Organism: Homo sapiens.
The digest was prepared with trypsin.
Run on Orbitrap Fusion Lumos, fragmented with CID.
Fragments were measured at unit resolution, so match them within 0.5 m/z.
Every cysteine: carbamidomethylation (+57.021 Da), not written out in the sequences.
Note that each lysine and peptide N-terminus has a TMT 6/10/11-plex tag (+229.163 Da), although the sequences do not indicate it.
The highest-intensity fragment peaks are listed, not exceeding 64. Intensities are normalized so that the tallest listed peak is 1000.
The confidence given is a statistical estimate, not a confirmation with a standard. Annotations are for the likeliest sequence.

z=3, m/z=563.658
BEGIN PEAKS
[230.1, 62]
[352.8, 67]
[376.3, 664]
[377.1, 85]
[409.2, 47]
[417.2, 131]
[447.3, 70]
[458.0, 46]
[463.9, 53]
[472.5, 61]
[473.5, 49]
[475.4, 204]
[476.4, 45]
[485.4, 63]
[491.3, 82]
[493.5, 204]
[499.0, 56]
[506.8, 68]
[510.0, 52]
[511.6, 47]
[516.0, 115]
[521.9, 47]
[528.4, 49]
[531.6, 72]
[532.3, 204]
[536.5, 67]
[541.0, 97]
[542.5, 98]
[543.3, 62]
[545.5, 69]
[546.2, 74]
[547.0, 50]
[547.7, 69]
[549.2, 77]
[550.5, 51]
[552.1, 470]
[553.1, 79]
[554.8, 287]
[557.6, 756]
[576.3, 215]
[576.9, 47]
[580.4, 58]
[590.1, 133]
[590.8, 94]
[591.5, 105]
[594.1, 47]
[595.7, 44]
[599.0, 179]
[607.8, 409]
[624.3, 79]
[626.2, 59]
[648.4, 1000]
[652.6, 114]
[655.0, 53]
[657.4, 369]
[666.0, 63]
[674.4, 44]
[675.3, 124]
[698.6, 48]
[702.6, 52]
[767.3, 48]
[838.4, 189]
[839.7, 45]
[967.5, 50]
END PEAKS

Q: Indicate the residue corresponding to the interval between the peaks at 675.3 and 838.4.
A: That is a gap of 163.1, so it matches tyrosine (Y) (residue mass 163.1).

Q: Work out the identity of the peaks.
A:
y1: 376.3
y1 isotope: 377.1
a3: 447.3
y2: 475.4
y2 isotope: 476.4
b7 2+: 493.5
y7 2+ or b8 2+: 557.6
y3 or b4: 576.3
b9-H2O 2+ or y8-H2O 2+: 599.0
y8 2+ or b9 2+: 607.8
b10-H2O 2+: 648.4
b10 2+: 657.4
b5: 675.3
b6: 838.4

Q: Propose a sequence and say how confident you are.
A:
1) SSATVYFQTVK - 99%